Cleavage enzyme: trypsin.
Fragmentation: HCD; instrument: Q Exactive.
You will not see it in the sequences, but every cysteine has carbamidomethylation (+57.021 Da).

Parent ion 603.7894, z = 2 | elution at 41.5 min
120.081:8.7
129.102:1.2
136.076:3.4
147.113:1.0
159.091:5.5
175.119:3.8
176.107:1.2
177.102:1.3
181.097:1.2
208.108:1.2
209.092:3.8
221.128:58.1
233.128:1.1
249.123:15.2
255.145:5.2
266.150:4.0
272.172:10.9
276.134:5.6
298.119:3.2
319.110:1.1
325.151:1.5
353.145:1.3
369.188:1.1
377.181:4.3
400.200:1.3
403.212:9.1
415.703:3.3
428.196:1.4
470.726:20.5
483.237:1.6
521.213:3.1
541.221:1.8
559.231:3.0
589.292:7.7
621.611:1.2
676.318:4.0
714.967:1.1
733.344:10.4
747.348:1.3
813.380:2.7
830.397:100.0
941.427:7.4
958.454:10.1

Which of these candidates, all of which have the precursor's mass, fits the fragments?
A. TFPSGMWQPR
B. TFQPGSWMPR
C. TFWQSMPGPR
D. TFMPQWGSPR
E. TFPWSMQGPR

TFQPGSWMPR, choice B.

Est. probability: 99%
What each peak is: immonium F 120.081, immonium W 159.091, y1+ 175.119, a2+ 221.128, b2+ 249.123, y2-NH3+ 255.145, y2+ 272.172, internal FQ 276.134, b3+ 377.181, y3+ 403.212, y7++ 415.703, y8-H2O++ 470.726, internal PGSWM 559.231, y4+ 589.292, y5+ 676.318, y6+ 733.344, y7+ 830.397, y8-NH3+ 941.427, y8+ 958.454